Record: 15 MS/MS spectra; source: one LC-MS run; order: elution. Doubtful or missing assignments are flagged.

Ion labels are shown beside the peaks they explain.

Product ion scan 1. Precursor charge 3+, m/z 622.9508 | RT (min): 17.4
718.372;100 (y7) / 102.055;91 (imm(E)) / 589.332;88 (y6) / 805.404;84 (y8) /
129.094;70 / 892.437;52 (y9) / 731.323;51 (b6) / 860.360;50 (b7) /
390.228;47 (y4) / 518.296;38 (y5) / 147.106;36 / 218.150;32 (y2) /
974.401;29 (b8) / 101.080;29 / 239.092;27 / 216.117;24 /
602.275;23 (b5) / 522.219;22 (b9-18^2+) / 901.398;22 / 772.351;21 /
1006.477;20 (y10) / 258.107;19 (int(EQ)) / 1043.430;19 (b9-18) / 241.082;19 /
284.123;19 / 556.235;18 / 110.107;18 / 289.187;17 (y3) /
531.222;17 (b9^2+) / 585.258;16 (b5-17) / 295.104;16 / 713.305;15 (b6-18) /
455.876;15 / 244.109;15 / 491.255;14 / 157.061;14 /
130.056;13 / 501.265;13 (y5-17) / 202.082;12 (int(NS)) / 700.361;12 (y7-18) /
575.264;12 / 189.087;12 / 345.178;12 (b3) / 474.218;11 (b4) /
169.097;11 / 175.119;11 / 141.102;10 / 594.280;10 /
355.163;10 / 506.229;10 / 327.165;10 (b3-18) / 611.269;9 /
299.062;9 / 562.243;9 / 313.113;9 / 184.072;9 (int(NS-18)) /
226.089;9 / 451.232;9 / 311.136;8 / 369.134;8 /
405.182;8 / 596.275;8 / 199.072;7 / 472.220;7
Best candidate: KSEEQEENSSEAQTAAK isolated at M+1 - secure, 99%

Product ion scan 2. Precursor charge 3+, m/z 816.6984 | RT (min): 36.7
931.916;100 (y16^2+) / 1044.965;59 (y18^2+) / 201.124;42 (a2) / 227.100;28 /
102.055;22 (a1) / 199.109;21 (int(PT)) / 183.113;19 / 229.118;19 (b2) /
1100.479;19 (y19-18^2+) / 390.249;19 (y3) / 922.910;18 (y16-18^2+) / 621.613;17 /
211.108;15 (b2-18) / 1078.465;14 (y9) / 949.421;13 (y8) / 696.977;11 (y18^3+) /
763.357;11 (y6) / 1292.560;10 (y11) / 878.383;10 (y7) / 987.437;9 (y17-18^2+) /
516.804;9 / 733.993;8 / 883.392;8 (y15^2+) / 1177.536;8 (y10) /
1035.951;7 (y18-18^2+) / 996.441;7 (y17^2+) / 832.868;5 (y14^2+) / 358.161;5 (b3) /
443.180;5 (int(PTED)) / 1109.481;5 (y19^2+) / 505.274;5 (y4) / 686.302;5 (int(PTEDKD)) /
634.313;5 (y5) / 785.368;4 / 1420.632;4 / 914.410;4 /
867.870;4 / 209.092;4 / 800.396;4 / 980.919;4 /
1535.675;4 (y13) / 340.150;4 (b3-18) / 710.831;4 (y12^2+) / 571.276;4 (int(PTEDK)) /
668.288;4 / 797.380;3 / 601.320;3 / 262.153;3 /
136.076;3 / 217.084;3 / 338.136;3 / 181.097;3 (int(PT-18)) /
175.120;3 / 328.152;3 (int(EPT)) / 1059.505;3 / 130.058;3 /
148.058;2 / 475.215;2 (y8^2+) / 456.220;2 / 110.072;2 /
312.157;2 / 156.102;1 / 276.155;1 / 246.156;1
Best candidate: EVEPEPTEDKDVEADEEDSRK isolated at M+2 - secure, 99%

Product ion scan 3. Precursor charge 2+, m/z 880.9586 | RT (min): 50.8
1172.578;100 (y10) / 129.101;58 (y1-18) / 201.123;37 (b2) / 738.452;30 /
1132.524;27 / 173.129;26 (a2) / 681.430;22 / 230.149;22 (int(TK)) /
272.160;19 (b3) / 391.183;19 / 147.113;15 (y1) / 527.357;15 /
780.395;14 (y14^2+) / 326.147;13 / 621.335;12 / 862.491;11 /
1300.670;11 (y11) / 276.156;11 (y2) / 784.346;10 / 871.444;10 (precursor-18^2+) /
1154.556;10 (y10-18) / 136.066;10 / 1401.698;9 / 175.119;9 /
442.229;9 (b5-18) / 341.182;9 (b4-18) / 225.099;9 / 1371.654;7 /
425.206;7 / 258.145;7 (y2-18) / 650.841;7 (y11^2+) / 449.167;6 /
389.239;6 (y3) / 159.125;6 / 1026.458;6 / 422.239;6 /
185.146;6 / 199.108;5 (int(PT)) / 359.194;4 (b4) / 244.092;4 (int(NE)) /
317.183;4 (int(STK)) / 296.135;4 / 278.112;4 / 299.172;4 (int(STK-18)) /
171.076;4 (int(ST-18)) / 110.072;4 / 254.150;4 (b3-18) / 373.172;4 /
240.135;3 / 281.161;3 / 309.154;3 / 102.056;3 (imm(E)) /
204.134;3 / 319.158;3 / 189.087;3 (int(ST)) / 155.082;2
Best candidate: SLASTKPTVNEQDLEK isolated at M+1 - secure, 99%

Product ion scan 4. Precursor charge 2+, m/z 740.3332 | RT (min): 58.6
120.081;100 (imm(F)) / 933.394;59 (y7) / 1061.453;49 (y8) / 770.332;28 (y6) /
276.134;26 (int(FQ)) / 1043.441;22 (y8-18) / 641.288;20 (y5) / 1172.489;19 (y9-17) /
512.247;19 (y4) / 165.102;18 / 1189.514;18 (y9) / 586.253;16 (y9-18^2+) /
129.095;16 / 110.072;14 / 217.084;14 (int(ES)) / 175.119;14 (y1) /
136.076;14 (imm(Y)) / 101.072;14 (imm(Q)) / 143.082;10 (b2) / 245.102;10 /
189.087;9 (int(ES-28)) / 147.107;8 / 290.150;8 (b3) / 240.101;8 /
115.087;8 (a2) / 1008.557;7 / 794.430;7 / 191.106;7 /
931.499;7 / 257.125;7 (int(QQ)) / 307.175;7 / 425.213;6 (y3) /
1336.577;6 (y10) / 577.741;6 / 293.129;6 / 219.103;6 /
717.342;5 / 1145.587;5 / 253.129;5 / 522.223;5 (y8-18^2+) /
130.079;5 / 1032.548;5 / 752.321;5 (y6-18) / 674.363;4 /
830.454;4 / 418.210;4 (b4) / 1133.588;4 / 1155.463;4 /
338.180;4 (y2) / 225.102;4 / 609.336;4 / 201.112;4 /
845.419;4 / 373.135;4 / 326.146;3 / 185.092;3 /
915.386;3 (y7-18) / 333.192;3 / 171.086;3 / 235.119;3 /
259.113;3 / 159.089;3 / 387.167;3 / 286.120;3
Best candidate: AAFQQYEESSYR isolated at M+1 - secure, 99%

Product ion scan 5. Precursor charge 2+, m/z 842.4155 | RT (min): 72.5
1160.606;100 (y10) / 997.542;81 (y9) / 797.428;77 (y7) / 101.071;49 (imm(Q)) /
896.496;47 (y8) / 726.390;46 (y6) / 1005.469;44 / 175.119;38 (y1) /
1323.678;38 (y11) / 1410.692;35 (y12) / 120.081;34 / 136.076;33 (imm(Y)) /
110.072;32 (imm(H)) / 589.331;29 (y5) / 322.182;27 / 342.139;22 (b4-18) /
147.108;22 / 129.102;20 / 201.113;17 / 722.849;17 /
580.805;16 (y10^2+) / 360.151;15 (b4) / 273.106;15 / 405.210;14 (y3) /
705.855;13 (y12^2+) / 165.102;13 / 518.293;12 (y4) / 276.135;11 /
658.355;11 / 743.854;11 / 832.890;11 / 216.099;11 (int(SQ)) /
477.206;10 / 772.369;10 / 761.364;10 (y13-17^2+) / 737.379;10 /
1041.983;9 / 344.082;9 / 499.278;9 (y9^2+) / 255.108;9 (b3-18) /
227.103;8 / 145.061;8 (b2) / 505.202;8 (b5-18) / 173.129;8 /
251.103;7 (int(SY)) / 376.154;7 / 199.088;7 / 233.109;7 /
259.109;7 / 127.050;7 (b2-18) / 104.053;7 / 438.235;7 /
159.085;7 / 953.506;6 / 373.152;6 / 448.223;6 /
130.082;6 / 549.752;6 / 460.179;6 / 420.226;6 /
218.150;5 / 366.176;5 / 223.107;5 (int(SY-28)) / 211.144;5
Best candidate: GSQSYYTVAHAITER isolated at M+1 - secure, 99%

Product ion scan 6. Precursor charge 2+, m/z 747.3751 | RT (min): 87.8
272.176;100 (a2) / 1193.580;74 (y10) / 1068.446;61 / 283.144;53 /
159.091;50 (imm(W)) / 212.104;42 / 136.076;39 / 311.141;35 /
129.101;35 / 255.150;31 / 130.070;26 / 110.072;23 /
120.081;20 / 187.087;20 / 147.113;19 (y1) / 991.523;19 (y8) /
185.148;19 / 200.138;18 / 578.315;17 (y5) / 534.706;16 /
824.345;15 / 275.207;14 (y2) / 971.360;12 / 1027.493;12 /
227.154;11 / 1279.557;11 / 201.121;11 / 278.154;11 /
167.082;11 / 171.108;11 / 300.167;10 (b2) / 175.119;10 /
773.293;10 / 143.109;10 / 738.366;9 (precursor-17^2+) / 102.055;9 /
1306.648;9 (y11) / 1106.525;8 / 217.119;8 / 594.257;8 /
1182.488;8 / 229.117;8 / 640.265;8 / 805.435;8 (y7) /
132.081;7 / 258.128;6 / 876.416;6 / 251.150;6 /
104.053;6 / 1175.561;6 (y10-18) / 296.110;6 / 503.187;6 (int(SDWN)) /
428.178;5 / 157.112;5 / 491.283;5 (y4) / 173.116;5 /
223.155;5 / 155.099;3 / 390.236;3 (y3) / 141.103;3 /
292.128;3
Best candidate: WISDWNLSTDKK isolated at M+1 - secure, 99%

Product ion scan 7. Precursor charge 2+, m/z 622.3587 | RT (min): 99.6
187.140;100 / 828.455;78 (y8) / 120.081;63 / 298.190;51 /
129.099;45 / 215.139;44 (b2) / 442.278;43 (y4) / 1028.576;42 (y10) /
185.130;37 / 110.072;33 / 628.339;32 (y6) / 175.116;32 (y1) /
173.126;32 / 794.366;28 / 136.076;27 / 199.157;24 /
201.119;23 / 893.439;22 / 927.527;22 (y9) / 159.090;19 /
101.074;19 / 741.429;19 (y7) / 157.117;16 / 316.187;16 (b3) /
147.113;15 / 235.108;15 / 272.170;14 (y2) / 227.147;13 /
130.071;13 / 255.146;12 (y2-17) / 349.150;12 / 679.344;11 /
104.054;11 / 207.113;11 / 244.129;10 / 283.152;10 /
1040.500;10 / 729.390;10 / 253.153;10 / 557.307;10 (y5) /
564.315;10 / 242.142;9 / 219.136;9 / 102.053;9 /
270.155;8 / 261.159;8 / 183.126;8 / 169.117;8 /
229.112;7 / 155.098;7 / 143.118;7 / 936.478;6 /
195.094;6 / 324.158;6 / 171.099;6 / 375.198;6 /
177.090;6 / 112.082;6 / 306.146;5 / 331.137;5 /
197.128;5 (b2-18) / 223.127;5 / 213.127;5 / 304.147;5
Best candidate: TLTVSIADGLPR isolated at M+1 - secure, 99%

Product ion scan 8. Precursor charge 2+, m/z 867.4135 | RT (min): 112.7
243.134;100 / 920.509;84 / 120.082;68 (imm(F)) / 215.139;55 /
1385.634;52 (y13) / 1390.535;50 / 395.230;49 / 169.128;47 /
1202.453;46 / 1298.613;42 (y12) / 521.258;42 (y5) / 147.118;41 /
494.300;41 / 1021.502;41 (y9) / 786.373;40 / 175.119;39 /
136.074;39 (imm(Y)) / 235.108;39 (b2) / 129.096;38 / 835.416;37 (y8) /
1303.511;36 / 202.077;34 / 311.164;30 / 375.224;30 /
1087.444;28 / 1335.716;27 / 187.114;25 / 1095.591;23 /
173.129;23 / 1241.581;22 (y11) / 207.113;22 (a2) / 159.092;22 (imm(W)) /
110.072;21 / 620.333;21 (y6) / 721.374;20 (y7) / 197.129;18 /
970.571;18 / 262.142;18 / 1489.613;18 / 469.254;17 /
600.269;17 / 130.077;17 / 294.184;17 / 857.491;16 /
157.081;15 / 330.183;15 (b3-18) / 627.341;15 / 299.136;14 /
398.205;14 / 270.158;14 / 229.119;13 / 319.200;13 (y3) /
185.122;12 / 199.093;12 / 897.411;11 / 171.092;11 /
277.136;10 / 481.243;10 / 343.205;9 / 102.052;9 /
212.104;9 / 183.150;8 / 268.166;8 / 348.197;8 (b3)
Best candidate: FSLSGGYWNTVSDTAK isolated at M+1 - secure, 99%

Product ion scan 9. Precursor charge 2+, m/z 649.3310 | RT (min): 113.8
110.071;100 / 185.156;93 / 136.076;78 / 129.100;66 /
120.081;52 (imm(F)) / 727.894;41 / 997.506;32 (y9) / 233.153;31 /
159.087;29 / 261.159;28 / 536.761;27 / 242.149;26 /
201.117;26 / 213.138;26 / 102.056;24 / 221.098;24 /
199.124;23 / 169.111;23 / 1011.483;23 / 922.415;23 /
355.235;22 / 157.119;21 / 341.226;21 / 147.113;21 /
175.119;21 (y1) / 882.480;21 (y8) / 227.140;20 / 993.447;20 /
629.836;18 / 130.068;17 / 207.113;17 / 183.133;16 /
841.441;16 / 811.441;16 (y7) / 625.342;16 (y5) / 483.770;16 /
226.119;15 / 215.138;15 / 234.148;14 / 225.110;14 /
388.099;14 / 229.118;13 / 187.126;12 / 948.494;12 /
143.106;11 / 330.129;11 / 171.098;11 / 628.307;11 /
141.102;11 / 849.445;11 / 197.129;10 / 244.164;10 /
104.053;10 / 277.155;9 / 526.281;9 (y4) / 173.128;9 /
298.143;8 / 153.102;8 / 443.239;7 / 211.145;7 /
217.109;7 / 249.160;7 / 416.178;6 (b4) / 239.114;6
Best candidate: GDKDASVVGFFR - probable, 90%

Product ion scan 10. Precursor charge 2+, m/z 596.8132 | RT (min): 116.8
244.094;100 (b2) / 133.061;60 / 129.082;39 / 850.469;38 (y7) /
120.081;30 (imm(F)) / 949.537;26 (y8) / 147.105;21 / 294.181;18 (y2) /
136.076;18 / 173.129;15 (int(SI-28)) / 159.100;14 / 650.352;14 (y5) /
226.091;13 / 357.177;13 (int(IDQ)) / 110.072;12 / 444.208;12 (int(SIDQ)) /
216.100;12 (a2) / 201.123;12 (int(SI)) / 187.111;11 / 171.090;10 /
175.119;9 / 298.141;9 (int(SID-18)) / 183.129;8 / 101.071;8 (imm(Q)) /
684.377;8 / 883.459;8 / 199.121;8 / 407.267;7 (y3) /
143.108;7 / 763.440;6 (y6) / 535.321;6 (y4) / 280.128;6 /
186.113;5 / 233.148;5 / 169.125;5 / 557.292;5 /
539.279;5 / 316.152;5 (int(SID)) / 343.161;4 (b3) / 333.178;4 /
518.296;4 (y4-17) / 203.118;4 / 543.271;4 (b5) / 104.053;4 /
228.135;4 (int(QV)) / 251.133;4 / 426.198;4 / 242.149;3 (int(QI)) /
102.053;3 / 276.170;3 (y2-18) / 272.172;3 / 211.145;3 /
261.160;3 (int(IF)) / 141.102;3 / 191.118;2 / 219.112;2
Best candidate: N(deam)QVSIDQIFK - probable, 85%; or NQ(deam)VSIDQIFK - outside chance, 15%
These differ only in where the modification sits.

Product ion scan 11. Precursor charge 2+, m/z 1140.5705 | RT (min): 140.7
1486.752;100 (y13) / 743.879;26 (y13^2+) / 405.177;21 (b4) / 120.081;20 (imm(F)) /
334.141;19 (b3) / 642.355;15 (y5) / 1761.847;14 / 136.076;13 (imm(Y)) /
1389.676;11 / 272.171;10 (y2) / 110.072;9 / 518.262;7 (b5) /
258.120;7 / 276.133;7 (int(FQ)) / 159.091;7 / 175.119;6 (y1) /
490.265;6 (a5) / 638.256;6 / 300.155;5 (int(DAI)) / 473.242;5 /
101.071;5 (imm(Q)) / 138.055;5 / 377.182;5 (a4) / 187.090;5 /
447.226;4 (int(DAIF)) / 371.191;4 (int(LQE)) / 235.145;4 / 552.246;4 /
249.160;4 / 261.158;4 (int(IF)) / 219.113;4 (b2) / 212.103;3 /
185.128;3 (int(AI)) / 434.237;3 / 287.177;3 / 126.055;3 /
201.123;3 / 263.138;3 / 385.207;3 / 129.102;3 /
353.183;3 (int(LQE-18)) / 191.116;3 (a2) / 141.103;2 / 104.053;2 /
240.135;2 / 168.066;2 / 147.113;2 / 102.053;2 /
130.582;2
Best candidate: FADAIFQPPSTALYDLQEPR isolated at M+1 - probable, 90%

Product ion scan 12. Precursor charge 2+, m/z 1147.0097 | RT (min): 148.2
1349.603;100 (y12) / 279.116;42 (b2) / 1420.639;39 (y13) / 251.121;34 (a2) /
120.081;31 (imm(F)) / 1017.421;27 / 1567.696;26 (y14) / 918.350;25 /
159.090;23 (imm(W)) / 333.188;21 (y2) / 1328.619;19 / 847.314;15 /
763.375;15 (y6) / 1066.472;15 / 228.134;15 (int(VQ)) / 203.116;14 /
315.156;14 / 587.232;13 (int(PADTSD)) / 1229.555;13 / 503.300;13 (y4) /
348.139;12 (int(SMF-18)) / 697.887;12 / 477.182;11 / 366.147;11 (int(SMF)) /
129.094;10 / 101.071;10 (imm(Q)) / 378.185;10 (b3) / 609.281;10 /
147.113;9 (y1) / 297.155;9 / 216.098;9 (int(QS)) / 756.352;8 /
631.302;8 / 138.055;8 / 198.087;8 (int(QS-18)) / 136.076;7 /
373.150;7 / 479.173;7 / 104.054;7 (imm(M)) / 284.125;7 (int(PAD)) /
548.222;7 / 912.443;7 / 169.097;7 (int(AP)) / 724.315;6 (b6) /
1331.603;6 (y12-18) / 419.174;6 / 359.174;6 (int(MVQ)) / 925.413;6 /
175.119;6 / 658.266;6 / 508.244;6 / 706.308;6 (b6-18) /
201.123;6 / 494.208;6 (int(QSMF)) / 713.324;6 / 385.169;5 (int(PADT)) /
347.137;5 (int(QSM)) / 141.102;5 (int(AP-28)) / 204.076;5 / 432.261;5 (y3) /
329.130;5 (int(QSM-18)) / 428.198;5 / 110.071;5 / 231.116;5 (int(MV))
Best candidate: FMVQSMFAPADTSDMEAVWK isolated at M+2 - secure, 98%

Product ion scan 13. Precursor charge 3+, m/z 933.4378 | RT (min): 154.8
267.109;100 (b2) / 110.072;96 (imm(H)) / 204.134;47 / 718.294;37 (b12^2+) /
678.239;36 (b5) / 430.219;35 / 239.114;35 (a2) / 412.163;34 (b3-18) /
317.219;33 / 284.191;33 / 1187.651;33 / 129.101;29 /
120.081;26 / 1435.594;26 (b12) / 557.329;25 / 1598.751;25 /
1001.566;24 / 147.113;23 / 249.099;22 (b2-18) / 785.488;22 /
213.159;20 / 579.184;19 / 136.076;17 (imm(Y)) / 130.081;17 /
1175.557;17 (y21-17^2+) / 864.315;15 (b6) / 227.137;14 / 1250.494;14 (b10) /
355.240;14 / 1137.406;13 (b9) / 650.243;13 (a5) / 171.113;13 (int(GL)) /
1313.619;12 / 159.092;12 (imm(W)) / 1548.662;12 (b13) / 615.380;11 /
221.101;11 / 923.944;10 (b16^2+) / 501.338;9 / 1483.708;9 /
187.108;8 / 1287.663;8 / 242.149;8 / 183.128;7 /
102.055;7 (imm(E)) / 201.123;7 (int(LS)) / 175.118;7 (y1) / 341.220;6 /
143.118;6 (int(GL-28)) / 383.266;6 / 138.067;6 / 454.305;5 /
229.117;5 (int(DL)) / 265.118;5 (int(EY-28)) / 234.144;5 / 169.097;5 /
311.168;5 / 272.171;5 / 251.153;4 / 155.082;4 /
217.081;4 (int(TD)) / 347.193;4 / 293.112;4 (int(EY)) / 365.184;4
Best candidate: HEYC(mmts)VWTDGLNALLGKDMLSDLTR isolated at M+2 - favoured, 80%; or none of these - outside chance, 20%

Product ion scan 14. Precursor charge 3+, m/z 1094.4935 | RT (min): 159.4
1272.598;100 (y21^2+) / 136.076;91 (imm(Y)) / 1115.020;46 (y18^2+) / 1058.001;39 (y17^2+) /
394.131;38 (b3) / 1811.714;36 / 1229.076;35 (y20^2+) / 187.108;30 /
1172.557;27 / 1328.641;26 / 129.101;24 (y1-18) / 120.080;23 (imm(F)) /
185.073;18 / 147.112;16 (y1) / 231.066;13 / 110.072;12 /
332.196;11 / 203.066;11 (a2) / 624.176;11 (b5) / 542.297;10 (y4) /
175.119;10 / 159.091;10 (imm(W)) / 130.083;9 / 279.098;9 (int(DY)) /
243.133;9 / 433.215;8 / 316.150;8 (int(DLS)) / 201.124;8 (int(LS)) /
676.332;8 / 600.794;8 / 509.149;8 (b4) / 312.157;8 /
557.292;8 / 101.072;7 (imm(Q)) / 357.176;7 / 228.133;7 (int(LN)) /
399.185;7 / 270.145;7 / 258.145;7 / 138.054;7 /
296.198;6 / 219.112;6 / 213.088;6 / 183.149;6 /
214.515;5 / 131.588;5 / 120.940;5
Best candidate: DDYDDLSDLNATQQETLRDWESQFTFK isolated at M+1 - probable, 90%

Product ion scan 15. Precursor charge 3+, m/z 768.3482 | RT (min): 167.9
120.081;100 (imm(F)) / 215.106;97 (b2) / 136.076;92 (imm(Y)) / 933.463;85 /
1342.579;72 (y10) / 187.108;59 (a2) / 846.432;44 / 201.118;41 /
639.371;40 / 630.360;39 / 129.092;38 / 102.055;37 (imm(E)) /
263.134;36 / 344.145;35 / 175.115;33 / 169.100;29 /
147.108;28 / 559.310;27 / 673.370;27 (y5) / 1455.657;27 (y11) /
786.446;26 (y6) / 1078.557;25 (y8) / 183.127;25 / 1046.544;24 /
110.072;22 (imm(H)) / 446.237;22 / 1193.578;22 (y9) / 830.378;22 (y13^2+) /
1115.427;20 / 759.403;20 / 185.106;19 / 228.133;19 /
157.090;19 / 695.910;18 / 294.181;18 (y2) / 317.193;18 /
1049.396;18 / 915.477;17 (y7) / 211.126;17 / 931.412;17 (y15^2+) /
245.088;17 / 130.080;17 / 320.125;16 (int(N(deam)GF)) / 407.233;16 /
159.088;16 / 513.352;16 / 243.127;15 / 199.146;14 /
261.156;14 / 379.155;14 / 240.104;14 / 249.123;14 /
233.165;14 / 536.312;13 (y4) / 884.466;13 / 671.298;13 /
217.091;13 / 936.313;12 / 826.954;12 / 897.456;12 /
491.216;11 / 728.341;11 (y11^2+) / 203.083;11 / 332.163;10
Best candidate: VDLNSN(deam)GFIC(mmts)DYELHELFK - probable, 90%

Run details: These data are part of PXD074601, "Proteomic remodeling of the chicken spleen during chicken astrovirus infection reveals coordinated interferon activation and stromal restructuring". Sample organism: Gallus gallus. The study asks how chicken astrovirus infection, linked to white chick syndrome, changes the spleen proteome. Twenty-one-day-old specific-pathogen-free White Leghorn chickens were orally infected with the virus or given PBS, and spleens taken 4 days later were compared by label-free quantitative proteomics and integrated with earlier RNA-seq data. Conditions of this sample: strain: specific-pathogen-free White Leghorn; material: spleen; time: 4 days post-infection. Cleavage enzyme: trypsin. Measured on Q Exactive.